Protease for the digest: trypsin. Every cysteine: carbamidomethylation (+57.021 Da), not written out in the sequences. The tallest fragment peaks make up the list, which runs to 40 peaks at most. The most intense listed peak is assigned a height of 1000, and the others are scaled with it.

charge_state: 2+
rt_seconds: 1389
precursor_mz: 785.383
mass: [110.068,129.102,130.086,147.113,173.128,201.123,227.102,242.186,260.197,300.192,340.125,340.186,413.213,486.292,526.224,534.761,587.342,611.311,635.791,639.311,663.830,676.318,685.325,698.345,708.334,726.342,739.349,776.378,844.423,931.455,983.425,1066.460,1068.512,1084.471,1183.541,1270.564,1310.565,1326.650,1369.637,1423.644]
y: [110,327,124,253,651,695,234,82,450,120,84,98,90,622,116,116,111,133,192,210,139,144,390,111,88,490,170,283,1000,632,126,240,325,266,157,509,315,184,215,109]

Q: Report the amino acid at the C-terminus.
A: K = lysine.

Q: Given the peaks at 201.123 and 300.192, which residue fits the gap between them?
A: Subtraction gives 99.069, which matches the residue mass of valine (V) (99.068).

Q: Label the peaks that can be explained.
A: y1 147.113, y2 260.197, y4 486.292, y5 587.342, y7 844.423, y8 931.455, y9 1068.512, y9 2+ 534.761, y10 1183.541, y11 1270.564, y11 2+ 635.791, y12 1369.637, y12 2+ 685.325, b2 201.123, b3 300.192, b6 639.311, b7 726.342, b9 983.425, b10 1084.471, b12 1310.565, b13 1423.644, y1-H2O 129.102, y1-NH3 130.086, y2-H2O 242.186, y12-H2O 2+ 676.318, b7-H2O 708.334, b10-H2O 1066.460, a2 173.128, a6 611.311, a7 698.345, precursor-H2O 2+ 776.378, int PE 227.102, int SDH 340.125, int PEL 340.186

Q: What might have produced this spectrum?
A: TVVSDHSPCTPELK
Confidence: very high

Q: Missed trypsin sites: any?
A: No site was missed.

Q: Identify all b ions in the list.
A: b2, b3, b6, b7, b9, b10, b12 and b13.

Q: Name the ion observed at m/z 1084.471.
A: m/z 1084.471 represents b10, namely the first 10 residues (TVVSDHSPCT), charge 1+.

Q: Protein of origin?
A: Amidohydrolase-related domain-containing protein (SMACR_08732, A0A8S9A374), residues 344 to 357.